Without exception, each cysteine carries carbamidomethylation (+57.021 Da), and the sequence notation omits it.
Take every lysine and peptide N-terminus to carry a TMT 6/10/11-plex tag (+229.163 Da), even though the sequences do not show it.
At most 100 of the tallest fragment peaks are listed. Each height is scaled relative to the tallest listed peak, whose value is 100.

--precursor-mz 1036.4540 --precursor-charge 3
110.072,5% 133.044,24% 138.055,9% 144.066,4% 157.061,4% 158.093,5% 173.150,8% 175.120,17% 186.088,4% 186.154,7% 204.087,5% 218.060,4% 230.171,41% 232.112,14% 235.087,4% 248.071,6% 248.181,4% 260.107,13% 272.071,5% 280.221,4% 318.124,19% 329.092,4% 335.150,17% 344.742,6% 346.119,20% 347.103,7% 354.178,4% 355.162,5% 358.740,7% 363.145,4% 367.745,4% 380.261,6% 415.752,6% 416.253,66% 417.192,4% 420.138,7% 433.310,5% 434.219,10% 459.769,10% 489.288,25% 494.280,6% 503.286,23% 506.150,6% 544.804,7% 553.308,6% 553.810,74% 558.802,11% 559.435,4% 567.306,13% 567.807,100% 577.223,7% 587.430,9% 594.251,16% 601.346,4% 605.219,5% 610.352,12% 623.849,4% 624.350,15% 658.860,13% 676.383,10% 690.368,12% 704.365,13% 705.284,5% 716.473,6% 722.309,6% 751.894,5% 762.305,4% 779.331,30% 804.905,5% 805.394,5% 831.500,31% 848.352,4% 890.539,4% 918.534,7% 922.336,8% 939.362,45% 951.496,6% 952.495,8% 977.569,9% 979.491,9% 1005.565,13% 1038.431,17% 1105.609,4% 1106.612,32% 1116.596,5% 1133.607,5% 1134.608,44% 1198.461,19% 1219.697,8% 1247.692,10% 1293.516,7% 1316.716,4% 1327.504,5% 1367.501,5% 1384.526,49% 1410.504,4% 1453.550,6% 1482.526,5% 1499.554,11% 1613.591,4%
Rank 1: KEN(deam)SSEICSNN(deam)GECVCGQCVCR
Match probability: 99%
Modifications: deamidation on N3 and deamidation on N11
Precursor mass error: +3.6 ppm
Share of listed intensity explained: 72%
Protein: Integrin beta-1 (Itgb1, P09055)
Protein positions: 518-539
Species: Mus musculus
Measured neutral mass: 3106.340 Da
Fragment annotation: imm(C(cam)) at 133.04, y1-NH3 at 158.09, y1 at 175.12, internal GQ at 186.09, internal CG at 218.06, whole tag at 230.17, internal CV-CO at 232.11, internal CS at 248.07, internal CV at 260.11, y2-NH3 at 318.12, internal GEC-H2O at 329.09, y2 at 335.15, internal CGQ at 346.12, internal GEC at 347.10, b2²⁺ at 358.74, b3²⁺ at 416.25, y3-NH3 at 417.19, internal CVC at 420.14, y3 at 434.22, b4²⁺ at 459.77, b5-H2O²⁺ at 494.28, b5²⁺ at 503.29, internal CGQC at 506.15, b6-H2O²⁺ at 558.80, a1 at 559.44, b6²⁺ at 567.81, y4-NH3 at 577.22, b1 at 587.43, y4 at 594.25, b7²⁺ at 624.35, b8²⁺ at 704.37, y5-NH3 at 705.28, b2 at 716.47, y5 at 722.31, y6-NH3 at 762.31, y6 at 779.33, b10²⁺ at 804.91, b10²⁺ 13C at 805.39, b3 at 831.50, a4 at 890.54, b4 at 918.53, y7-NH3 at 922.34, y7 at 939.36, a5 at 977.57, b5 at 1005.57, y8 at 1038.43, a6 at 1106.61, b6-H2O at 1116.60, b6 at 1134.61, y9 at 1198.46, a7 at 1219.70, b7 at 1247.69, y10 at 1327.50, y11-NH3 at 1367.50, y11 at 1384.53, y12-NH3 at 1482.53, y12 at 1499.55, y13 at 1613.59

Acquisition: Species: Mus musculus. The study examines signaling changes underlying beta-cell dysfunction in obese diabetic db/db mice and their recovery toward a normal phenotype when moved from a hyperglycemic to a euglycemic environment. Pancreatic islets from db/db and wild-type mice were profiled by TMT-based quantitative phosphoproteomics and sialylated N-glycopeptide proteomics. The sample: strain: C57BL/6J; material: pancreatic islets.